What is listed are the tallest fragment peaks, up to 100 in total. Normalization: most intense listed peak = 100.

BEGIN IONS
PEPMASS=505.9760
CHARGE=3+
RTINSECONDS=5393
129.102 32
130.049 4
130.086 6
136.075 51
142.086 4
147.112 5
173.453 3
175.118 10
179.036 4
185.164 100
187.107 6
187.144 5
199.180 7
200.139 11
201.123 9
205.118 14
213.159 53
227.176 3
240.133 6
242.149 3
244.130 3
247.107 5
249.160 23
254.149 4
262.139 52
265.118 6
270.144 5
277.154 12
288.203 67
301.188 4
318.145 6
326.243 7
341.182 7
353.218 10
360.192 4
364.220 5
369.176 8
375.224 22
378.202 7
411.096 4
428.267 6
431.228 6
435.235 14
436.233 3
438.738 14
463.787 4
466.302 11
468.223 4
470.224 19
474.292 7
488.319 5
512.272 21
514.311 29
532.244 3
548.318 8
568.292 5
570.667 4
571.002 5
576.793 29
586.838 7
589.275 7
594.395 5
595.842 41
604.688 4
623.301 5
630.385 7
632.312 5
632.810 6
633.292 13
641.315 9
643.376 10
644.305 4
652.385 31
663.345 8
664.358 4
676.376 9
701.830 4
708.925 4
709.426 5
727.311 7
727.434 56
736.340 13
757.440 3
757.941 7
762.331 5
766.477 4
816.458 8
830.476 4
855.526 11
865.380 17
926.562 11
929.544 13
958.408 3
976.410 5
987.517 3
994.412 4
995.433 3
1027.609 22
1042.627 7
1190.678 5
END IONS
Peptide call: no reliable match
Measured neutral mass: 1514.906 Da

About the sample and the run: Digestion protease: trypsin. Instrument of acquisition: Orbitrap Fusion.